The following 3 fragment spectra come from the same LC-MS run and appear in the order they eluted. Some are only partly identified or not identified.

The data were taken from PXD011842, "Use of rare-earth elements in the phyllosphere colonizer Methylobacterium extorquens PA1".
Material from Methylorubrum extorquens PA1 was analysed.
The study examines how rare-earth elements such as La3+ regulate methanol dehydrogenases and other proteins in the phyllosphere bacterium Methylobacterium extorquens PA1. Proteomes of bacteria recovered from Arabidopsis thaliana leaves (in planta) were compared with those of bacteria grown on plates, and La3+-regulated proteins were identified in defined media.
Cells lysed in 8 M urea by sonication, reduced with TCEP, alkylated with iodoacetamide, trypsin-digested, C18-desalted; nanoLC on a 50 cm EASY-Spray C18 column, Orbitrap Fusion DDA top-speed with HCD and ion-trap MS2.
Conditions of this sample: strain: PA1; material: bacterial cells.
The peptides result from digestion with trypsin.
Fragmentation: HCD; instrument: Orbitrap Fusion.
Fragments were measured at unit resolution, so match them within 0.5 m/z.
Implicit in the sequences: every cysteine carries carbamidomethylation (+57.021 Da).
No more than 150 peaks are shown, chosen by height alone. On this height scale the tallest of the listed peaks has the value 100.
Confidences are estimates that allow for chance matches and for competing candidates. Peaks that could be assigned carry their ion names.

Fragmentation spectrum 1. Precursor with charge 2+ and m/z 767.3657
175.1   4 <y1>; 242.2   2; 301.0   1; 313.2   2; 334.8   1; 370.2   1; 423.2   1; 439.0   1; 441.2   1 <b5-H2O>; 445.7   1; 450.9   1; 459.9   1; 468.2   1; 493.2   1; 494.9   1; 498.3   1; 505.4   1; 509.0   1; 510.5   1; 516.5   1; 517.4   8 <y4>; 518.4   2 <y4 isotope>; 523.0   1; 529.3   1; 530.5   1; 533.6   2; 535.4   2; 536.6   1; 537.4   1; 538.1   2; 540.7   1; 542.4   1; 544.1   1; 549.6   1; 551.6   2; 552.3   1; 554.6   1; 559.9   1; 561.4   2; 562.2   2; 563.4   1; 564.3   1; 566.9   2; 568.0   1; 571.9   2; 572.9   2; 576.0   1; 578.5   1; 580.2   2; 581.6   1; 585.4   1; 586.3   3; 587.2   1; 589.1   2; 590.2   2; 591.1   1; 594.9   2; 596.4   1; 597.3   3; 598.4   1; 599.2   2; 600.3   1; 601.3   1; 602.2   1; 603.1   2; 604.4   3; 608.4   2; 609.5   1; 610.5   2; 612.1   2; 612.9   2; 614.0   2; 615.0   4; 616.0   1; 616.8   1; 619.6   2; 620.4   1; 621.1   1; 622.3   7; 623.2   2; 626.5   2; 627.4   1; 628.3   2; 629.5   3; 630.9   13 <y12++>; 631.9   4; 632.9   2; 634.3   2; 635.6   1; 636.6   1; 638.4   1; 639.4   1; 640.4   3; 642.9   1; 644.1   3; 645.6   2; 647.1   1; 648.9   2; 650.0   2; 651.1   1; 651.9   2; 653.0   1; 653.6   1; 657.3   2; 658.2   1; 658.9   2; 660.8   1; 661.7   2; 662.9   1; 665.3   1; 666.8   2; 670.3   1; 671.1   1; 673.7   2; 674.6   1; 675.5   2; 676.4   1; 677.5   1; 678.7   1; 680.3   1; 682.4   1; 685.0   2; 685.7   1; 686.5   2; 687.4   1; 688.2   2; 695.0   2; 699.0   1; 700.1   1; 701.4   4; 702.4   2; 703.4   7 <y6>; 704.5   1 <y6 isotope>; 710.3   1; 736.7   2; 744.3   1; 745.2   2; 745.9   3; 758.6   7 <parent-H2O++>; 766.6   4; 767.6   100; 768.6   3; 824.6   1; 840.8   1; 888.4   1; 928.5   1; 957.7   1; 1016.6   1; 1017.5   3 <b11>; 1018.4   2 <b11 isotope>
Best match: TGDQGTTGLAN[Deamidated]GERR 0.95
Error: -0.7 ppm; Share of listed intensity explained: 13%; Residues whose order the peaks leave open: T1-D3, Q4-L9, A10-N11, G12-R14

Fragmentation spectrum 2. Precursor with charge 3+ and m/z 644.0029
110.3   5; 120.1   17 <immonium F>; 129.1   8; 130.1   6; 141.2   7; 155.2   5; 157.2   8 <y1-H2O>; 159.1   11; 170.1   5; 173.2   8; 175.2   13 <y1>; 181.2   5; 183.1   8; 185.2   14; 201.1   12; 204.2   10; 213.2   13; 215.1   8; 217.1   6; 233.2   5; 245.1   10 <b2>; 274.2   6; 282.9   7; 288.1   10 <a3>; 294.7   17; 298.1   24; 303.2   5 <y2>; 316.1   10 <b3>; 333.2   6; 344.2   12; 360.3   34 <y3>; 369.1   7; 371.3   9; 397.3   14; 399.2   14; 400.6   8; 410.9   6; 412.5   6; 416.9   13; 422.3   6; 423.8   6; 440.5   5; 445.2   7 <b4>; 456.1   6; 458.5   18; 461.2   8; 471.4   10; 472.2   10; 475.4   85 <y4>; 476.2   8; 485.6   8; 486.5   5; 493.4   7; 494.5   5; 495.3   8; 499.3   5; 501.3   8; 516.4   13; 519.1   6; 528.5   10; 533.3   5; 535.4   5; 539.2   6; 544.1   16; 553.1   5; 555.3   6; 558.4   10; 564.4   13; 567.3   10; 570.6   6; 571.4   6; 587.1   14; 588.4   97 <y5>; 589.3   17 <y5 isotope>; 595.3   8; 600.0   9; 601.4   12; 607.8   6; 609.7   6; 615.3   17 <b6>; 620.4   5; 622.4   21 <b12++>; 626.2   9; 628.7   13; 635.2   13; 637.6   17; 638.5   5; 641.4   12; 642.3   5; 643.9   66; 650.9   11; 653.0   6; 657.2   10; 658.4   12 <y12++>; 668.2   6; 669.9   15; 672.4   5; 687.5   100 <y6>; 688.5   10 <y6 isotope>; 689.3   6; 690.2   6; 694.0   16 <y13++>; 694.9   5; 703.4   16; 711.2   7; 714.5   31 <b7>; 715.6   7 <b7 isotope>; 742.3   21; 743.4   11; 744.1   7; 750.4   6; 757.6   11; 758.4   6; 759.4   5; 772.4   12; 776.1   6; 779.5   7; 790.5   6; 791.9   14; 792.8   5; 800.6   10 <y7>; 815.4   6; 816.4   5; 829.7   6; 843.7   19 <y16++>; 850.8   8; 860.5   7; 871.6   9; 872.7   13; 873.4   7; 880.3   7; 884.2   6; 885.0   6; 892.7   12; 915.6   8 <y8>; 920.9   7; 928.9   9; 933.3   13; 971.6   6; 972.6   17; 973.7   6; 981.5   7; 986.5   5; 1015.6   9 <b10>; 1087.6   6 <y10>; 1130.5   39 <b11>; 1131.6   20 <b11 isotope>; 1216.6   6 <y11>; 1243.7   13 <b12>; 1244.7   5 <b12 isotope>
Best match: FPAEVAVEGDDIVIN[Deamidated]GKR 0.98
Error: +1.3 ppm; Share of listed intensity explained: 38%; Residues whose order the peaks leave open: F1-P2, G9-D10

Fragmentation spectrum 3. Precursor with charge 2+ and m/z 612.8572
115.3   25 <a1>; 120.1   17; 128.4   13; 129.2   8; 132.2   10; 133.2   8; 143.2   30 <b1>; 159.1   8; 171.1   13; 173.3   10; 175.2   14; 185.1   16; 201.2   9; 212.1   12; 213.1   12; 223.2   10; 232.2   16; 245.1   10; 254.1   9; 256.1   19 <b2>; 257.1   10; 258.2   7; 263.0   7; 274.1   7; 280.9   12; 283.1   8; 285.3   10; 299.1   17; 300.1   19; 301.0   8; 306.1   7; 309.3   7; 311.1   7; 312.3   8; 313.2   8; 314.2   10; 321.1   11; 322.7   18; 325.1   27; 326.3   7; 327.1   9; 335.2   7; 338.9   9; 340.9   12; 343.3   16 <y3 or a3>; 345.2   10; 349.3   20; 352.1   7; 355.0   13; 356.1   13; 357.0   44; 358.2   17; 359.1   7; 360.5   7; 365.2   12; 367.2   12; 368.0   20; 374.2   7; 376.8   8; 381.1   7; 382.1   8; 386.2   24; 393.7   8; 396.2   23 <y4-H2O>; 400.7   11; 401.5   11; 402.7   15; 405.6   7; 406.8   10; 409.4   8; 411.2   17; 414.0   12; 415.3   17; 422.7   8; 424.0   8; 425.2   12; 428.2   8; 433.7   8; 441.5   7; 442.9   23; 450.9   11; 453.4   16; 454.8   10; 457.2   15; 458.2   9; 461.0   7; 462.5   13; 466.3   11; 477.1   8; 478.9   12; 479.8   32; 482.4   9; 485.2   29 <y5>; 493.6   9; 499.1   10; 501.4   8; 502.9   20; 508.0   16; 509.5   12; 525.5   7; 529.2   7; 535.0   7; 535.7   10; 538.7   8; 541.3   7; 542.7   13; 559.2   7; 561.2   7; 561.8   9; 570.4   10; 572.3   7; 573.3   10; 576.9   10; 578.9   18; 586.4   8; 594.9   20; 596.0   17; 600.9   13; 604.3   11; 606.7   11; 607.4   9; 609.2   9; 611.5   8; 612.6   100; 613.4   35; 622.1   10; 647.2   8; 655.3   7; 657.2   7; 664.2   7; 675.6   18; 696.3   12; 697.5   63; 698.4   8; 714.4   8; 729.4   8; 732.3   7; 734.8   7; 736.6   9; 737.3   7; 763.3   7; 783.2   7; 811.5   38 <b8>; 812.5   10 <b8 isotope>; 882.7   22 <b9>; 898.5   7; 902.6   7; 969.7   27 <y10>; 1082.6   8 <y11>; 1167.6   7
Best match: [Carbamyl]-VIDRVGGAAPVK 0.70